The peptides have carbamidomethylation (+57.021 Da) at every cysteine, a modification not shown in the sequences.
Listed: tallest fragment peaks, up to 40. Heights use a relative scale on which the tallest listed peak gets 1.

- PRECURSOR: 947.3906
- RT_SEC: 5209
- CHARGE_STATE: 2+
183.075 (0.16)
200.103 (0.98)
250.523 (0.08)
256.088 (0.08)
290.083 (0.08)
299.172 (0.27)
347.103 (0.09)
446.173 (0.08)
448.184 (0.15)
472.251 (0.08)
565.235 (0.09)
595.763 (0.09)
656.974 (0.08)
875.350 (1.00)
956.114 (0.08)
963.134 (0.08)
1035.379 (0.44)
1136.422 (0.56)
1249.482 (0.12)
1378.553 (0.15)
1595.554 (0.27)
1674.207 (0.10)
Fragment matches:
m/z 448.18: y3 +HYE
m/z 875.35: y7
m/z 1035.38: y8 +C
m/z 1136.42: y9 +T
m/z 1378.55: y11 +EI
m/z 200.10: b2 +AQ
m/z 299.17: b3 +V
m/z 183.08: b2-NH3
m/z 347.10: internal GCE
m/z 565.24: internal PENSH
Proposed peptide: AQVGCEITCPENSHYE (confidence 90%)
Mods: only the fixed ones; Elemental formula: C77H116N22O30S2; Backbone bonds with an ion: 7 of 15; Taxon: Homo sapiens; Precursor neutral mass: 1892.767 Da; Residues the ladder does not order: A1-Q2, G4-C5, E6-I7, P10-S13, H14-E16

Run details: organism=Homo sapiens. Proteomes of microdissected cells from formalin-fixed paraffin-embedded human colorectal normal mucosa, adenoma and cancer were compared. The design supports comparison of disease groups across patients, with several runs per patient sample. Sample conditions: material: colorectal tissue, microdissected cells (FFPE); clinical group: normal mucosa. Fragmentation used: HCD.